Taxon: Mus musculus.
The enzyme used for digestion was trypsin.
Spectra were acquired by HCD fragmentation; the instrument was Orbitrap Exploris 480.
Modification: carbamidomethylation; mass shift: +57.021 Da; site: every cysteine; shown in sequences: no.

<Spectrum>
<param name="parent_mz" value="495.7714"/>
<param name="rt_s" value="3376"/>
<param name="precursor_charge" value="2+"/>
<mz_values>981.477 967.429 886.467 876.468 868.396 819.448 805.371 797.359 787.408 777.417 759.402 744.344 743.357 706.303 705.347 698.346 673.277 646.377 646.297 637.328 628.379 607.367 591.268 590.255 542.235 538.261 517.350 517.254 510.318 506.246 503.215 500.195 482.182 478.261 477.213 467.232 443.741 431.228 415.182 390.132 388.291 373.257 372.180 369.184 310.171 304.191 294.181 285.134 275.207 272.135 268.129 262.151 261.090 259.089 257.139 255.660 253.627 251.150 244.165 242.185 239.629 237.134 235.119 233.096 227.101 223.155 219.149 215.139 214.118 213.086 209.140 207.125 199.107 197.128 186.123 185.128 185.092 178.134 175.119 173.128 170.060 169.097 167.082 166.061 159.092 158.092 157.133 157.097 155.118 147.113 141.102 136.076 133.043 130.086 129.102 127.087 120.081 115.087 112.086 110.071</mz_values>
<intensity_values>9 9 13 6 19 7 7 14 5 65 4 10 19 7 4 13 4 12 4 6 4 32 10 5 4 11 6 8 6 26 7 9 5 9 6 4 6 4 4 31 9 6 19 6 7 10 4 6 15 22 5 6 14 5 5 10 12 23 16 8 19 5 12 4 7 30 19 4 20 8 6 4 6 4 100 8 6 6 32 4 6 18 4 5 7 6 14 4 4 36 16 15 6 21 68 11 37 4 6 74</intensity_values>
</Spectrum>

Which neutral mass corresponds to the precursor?
Taking the proton mass 1.00728 off the m/z and then multiplying by 2 gives 989.528 Da.

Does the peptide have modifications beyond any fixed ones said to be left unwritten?
None to report.

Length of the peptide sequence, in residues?
8 residues in total.

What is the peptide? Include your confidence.
NVMEELKK - 90%

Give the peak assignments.
ion	m/z
y1-H2O+	129.102
y1-NH3+	130.086
y1+	147.113
a2+	186.123
b2+	214.118
y2+	275.207
y3+	388.291
internal MEE	390.132
internal MEEL	503.215
y5+	646.377
y6-H2O+	759.402
y6+	777.417
Likely co-fragmented peptide: RDPHLACVAYER, 3+, precursor 496.25. Ions: y1+ 175.119, b2+ 272.135, b4+ 506.246, y4+ 538.261, y5+ 637.328, y6+ 797.359, y7+ 868.396, y8+ 981.477